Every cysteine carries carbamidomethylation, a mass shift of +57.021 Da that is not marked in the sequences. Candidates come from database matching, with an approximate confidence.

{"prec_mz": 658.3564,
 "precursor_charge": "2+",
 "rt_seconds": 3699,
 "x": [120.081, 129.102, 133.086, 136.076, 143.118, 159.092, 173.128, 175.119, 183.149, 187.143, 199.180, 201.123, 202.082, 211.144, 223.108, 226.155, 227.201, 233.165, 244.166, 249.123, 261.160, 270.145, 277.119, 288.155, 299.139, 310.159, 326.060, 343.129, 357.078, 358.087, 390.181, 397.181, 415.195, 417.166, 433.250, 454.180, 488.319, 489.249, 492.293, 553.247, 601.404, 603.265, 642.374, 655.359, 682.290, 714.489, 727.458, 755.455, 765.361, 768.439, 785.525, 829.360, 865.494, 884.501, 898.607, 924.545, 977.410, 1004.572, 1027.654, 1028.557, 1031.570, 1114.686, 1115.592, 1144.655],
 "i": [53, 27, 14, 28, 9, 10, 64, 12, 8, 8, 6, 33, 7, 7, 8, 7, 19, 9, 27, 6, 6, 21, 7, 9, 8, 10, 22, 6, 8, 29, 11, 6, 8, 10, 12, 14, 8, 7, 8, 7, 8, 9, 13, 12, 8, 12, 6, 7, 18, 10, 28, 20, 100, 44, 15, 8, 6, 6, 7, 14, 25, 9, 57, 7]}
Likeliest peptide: SISYPLYGLFR (confidence 0.99)
Mods: none
Monoisotopic mass: 1314.6972 Da
Matched intensity: 44%
Cleavages seen: 7 of 10
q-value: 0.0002
Protein match: Integrator complex subunit 3 (IntS3, Q7PLS8)
Precursor neutral mass: 1314.698 Da
Fragment ions:
120.081: Imm-F
136.076: Imm-Y
173.128: a2
175.119: y1
183.149: int PL-CO
201.123: b2
211.144: int PL
270.145: b3-H2O
288.155: b3
433.250: y7++
492.293: y4
655.359: y5
768.439: y6
865.494: y7
1028.557: y8
1115.592: y9
Looks chimeric with: FLRPQLEFIFEVCM(ox)K/3 at m/z 658.34, with b2 261.160, y3 454.180, y4 553.247, b5 642.374, y5 682.290, b6 755.455, y6 829.360, b7 884.501, b8 1031.570, b9 1144.655

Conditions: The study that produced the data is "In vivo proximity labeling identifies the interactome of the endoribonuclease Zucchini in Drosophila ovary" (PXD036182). Organism: Drosophila melanogaster. The sample: material: ovary; extract: streptavidin-enriched biotinylated peptides. Digestion: trypsin. Fragment spectra were generated by HCD and measured on Orbitrap Eclipse.